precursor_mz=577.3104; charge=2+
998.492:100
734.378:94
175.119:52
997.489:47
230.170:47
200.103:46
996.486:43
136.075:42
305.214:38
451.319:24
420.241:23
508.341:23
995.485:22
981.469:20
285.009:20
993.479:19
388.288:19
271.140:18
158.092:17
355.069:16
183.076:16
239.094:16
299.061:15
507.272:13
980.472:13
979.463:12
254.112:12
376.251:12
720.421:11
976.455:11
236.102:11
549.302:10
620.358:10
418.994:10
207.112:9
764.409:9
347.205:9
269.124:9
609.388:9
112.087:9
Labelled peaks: [(175.119, "y_1"), (734.378, "y_7"), (420.241, "b_1"), (507.272, "b_2"), (620.358, "b_3"), (764.409, "b_5"), (158.092, "y_1-NH3"), (112.087, "imm(R-NH3)"), (305.214, "cleaved tag")]
First choice: [TMTpro]-DSLSGSQR (confident, 99%)
Modifications: a TMTpro tag on the N-terminus; Calculated mass: 1152.6060 Da; Intensity explained: 28%; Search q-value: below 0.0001; Protein: Hamartin (Tsc1, Q9EP53); Residues: 507-514; Taxon: Mus musculus; Neutral mass: 1152.606 Da; Residues whose order the peaks leave open: S4-G5, S6-Q7

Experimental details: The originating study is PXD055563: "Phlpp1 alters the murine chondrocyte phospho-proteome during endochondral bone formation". Sample organism: Mus musculus. Conditions of this sample: material: chondrocytes; extract: total protein (unenriched); fraction: 05. Peptides were produced with trypsin as the protease. The data come from Orbitrap Fusion Lumos.